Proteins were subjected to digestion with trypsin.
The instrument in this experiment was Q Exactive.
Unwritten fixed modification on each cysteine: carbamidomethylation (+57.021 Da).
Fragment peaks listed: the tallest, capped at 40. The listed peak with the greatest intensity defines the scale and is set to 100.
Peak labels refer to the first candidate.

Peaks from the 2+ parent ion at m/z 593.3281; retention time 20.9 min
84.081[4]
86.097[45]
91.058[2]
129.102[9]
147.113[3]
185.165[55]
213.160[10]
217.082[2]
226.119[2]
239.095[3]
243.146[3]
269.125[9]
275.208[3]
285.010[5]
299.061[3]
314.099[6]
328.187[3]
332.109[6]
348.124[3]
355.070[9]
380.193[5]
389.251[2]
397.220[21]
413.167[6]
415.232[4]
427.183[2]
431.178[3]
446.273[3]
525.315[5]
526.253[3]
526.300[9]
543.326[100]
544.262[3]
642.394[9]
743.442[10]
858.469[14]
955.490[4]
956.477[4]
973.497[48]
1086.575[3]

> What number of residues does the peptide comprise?
Residue count: 11.

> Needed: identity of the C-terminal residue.
Lysine, K.

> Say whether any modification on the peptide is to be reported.
None.

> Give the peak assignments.
147.113 y1 +K, 275.208 y2 +K, 389.251 y3 +N, 446.273 y4 +G, 543.326 y5 +P, 642.394 y6 +V, 743.442 y7 +T, 858.469 y8 +D, 973.497 y9 +D, 1086.575 y10 +I, 213.160 b2 +VI, 328.187 b3 +D, 544.262 b5 +DT, 129.102 y1-H2O, 526.300 y5-NH3, 955.490 y9-H2O, 956.477 y9-NH3, 526.253 b5-H2O, 185.165 a2, 217.082 internal-DT, 243.146 internal-NK, 269.125 internal-PGN, 314.099 internal-DDT-H2O, 332.109 internal-DDT, 397.220 internal-PGNK, 431.178 internal-DDTV, 84.081 immonium K-NH3, 86.097 immonium L/I

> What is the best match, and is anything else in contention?
- VIDDTVPGNKK	very high

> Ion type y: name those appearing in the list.
y1, y2, y3, y4, y5, y6, y7, y8, y9 and y10.

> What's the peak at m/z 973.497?
Ion: y9. m/z: 973.497. Corresponds to the last 9 residues (DDTVPGNKK), charge 1+.

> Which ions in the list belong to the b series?
b2, b3 and b5.